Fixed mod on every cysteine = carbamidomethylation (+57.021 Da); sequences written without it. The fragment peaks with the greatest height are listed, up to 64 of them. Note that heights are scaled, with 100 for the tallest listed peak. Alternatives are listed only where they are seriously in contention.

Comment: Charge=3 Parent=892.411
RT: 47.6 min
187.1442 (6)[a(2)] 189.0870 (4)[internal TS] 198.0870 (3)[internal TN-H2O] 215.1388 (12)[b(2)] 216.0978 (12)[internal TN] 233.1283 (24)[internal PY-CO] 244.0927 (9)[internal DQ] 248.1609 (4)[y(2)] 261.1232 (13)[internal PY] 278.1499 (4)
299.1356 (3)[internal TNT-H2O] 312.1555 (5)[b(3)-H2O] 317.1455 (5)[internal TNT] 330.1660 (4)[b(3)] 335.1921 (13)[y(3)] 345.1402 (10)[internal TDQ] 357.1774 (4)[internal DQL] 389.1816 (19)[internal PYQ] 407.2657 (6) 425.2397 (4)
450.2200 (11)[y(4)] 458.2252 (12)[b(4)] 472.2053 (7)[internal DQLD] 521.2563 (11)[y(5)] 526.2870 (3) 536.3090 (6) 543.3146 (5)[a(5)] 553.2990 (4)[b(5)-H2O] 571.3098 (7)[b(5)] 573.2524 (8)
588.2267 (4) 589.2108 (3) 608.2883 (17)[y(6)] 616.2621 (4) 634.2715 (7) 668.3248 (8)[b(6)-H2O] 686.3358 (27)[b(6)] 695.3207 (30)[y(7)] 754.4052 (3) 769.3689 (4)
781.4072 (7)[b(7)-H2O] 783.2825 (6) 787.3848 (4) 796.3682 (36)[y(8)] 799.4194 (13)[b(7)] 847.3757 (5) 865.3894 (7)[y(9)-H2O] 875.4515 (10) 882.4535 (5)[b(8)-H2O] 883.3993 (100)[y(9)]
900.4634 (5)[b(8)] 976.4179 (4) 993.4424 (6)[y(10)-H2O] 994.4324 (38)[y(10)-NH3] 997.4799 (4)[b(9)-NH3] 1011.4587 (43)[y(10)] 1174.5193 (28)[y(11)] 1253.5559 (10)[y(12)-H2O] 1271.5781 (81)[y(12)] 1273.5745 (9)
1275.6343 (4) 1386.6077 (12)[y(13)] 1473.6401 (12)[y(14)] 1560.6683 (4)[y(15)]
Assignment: LTDQLDITNTSSDPYQSTSSADSTK
Confidence in the match: 0.99
Modifications: none | Elemental formula: C109H175N29O49 | Share of listed intensity explained: 88% | Cleavages seen: 21 of 24 | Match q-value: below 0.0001 | Neutral mass: 2674.211 Da

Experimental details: The analysed material came from Schistosoma mansoni. Protein cleavage by trypsin.